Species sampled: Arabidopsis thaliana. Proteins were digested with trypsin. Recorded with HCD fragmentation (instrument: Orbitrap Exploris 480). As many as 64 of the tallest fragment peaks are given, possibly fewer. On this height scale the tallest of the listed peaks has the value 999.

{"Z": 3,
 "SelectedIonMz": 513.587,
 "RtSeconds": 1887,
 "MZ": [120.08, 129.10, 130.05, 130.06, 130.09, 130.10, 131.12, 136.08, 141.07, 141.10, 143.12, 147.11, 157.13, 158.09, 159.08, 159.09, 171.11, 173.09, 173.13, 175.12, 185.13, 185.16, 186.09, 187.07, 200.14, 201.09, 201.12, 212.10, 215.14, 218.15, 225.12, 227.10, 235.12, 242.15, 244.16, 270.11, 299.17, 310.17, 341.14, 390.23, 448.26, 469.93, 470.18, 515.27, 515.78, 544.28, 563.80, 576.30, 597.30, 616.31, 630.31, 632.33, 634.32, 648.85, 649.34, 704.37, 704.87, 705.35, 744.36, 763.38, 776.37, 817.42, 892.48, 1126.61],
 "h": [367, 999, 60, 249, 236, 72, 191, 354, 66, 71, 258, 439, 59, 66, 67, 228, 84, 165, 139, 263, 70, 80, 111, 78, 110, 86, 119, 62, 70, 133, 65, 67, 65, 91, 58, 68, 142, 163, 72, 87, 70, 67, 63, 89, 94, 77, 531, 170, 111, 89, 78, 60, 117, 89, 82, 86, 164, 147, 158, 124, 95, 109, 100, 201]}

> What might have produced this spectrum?
KTAFWEAEGETAKA (99%)

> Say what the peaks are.
120.08 Imm-F, 159.09 Imm-W, 200.14 y2-18, 201.12 y2-17, 218.15 y2, 390.23 y4, 448.26 b4, 576.30 y6, 616.31 b5-18, 634.32 b5, 705.35 y7, 763.38 b6, 776.37 y8

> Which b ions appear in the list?
b4, b5 and b6.

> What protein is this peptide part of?
Copper transport protein ATX1 (ATX1, Q94BT9), residues 63 to 76 (not unique: other genes encoding it, 1).

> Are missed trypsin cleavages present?
missed=2; after K1 and K13.

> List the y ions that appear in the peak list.
y2, y4, y6, y7 and y8.